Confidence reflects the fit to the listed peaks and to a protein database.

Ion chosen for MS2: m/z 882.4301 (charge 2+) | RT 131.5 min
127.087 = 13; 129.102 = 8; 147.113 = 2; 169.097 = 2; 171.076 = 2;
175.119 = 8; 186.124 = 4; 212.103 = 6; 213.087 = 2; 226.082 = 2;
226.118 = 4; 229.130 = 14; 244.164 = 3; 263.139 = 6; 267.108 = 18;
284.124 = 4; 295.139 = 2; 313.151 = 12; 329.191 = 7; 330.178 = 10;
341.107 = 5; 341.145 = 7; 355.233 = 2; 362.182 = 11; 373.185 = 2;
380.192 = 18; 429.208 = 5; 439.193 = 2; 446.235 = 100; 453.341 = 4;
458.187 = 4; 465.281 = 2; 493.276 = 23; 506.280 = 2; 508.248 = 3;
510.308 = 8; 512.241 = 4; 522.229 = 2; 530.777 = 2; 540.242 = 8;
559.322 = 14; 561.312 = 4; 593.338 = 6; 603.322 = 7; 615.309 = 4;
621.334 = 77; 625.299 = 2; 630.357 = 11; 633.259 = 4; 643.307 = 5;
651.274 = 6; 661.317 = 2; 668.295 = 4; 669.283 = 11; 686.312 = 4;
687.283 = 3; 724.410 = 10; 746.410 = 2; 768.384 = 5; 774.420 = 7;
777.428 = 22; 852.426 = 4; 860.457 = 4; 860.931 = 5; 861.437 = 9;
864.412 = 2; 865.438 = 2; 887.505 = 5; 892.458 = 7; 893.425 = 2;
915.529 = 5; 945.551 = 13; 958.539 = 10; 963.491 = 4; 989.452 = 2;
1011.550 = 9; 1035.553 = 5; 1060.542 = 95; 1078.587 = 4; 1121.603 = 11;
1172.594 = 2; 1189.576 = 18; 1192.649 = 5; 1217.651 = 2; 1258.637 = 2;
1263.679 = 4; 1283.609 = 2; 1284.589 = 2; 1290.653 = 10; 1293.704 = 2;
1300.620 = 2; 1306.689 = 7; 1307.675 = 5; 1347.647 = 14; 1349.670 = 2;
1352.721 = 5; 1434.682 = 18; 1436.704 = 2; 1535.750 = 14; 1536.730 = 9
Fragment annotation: y1 (175.119); y4 (446.235); y5 (559.322); y6 (630.357); y7 (777.428); y8 (892.458); y9 (963.491); y10 (1060.542); y10²⁺ (530.777); y11 (1189.576); y12 (1290.653); y13 (1347.647); y14 (1434.682); y15 (1535.750); y15²⁺ (768.384); b2 (229.130); b3 (330.178); y4-NH3 (429.208); b2-NH3 (212.103); b3-NH3 (313.151); b7-H2O (686.312); b13-H2O (1300.620); int. PA (169.097); int. PAD (284.124)
Likeliest peptide: [Carbamyl]-GKTSGTEPADFALPSSR
Probability correct: 0.99
PTMs: carbamylation on the N-terminus; Error: -1.7 ppm; Bond coverage: 13 of 16; Taxon: Homo sapiens; Neutral mass: 1762.846 Da

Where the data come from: The sample comes from Homo sapiens. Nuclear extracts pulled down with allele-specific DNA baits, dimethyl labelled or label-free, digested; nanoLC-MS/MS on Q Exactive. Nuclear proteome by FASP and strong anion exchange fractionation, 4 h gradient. The sample: strain: LoVo. Digestion of the proteins employed trypsin. Method used for fragmentation: HCD.